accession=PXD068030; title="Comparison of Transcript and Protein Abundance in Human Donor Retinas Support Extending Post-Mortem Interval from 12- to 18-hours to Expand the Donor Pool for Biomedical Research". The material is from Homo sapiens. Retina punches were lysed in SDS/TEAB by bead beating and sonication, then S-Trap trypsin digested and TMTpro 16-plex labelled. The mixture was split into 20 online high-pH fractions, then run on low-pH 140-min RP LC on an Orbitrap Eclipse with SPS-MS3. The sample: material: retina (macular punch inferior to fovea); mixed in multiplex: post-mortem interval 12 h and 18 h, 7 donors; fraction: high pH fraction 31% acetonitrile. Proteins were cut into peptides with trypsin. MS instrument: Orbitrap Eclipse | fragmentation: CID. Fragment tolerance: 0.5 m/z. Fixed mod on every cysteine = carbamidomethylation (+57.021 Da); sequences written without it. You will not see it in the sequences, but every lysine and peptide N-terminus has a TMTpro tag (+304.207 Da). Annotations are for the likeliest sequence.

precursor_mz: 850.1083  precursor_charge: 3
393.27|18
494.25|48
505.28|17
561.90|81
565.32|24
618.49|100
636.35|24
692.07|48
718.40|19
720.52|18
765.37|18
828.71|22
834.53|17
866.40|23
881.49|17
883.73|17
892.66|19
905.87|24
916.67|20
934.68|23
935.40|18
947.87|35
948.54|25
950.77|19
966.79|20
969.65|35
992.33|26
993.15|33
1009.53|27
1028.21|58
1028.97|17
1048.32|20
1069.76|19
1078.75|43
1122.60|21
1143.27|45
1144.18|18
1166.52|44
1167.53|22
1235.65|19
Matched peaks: {"y3 +FAR": 393.27, "y4 +T": 494.25, "y5 +A": 565.32, "y6 +A": 636.35, "y7 +E": 765.37, "y8 +T": 866.40, "y11 +GNE": 1166.52, "b6": 1009.53, "b6²⁺": 505.28, "b7 +I": 1122.60, "b8 +L": 1235.65, "b8²⁺": 618.49, "b9²⁺ +F": 692.07, "b10²⁺ +G": 720.52, "b13²⁺ +NET": 892.66, "b16²⁺ +EAA": 1028.21, "b17²⁺ +T": 1078.75, "b17-H2O²⁺": 1069.76, "b18-H2O²⁺": 1143.27, "y11 isotope": 1167.53}
First choice: VMPYVDILFGNETEAATFAR (confidence 0.99)
Elemental formula: C110[13C]7H179N25[15N]2O34S
Calculated mass: 2547.3004 Da
Matched intensity: 56%
Backbone bonds with an ion: 11 of 19
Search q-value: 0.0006